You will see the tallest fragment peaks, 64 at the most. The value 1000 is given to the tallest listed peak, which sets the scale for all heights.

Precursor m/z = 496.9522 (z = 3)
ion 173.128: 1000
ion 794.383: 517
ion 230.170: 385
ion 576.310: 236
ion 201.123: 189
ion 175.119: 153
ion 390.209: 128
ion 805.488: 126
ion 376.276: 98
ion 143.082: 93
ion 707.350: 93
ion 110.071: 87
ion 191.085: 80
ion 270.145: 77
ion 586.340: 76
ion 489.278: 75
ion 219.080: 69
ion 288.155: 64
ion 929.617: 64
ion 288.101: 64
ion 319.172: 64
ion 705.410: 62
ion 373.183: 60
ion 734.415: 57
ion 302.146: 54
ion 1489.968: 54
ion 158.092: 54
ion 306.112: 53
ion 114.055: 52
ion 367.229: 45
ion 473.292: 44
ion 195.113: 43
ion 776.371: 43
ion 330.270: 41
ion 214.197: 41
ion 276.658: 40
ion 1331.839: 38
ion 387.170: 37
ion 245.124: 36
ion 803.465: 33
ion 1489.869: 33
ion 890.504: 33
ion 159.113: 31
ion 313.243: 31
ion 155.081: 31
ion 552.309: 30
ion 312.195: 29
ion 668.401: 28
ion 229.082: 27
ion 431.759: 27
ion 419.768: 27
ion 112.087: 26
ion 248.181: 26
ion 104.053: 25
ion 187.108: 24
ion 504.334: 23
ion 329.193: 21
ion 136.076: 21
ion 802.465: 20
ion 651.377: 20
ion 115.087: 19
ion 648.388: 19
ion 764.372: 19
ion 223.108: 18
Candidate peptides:
#1 [Acetyl]-ADK[TMT6plex]TPGGSQK[TMT6plex] (confidence 0.90)
Molecular formula: C58[13C]8H111N15[15N]2O21 | Theoretical neutral mass: 1487.8350 Da | Error: -0.1 ppm | Intensity explained: 15%
Fragment assignments: b1 at 114.06; b2 at 229.08; whole tag at 230.17; y1 at 376.28; y2 at 504.33; b3 at 586.34; y4 at 648.39; y5 at 705.41; y6 at 802.47

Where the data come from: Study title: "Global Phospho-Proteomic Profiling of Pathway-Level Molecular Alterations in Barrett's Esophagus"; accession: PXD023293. The material is from Homo sapiens. Sample conditions: material: esophageal biopsy; multiplexed: Barrett's esophagus, paired adjacent normal and non-Barrett's control biopsies. Digestion was done with trypsin. What were the spectra measured on? Q Exactive HF-X. Note that fragments of known charge are reported as if singly charged.